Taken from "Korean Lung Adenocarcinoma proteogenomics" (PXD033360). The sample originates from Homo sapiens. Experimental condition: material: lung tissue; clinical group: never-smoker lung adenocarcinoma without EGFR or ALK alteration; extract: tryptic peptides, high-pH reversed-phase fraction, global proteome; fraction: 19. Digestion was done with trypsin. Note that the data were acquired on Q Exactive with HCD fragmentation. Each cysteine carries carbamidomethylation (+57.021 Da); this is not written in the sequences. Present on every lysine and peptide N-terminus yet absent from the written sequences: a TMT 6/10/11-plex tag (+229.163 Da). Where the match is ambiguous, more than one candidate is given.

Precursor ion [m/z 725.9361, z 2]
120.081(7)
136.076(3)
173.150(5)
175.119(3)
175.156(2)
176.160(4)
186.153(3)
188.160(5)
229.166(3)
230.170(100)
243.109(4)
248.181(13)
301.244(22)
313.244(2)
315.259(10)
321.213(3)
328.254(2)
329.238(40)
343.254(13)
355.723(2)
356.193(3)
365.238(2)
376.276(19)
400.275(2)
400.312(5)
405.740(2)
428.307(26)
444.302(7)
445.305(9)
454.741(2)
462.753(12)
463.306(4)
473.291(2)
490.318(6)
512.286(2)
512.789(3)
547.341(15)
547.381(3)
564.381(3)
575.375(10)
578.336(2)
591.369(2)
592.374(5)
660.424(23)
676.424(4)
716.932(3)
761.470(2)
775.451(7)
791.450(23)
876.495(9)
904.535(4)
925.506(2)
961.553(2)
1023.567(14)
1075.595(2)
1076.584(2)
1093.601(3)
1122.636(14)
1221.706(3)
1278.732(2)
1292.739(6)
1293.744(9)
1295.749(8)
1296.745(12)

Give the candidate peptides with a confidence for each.
1. VVFTDLGNK, probability 99%

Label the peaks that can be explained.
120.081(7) imm F
136.076(3) n/a
173.150(5) n/a
175.119(3) n/a
175.156(2) n/a
176.160(4) n/a
186.153(3) n/a
188.160(5) n/a
229.166(3) n/a
230.170(100) whole tag
243.109(4) n/a
248.181(13) n/a
301.244(22) a1
313.244(2) n/a
315.259(10) n/a
321.213(3) n/a
328.254(2) n/a
329.238(40) b1
343.254(13) n/a
355.723(2) n/a
356.193(3) n/a
365.238(2) n/a
376.276(19) y1
400.275(2) n/a
400.312(5) a2
405.740(2) n/a
428.307(26) b2
444.302(7) n/a
445.305(9) n/a
454.741(2) n/a
462.753(12) n/a
463.306(4) n/a
473.291(2) y2-17
490.318(6) y2
512.286(2) y7^2
512.789(3) n/a
547.341(15) y3
547.381(3) a3
564.381(3) n/a
575.375(10) b3
578.336(2) n/a
591.369(2) n/a
592.374(5) n/a
660.424(23) y4
676.424(4) b4
716.932(3) parent-18^2
761.470(2) n/a
775.451(7) y5
791.450(23) b5
876.495(9) y6
904.535(4) b6
925.506(2) n/a
961.553(2) b7
1023.567(14) y7
1075.595(2) b8
1076.584(2) n/a
1093.601(3) n/a
1122.636(14) y8
1221.706(3) n/a
1278.732(2) n/a
1292.739(6) n/a
1293.744(9) n/a
1295.749(8) n/a
1296.745(12) n/a

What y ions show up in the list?
y1, y2, y3, y4, y5, y6, y7 and y8.

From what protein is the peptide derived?
Dedicator of cytokinesis protein 2 (DOCK2, Q92608), residues 278 to 286.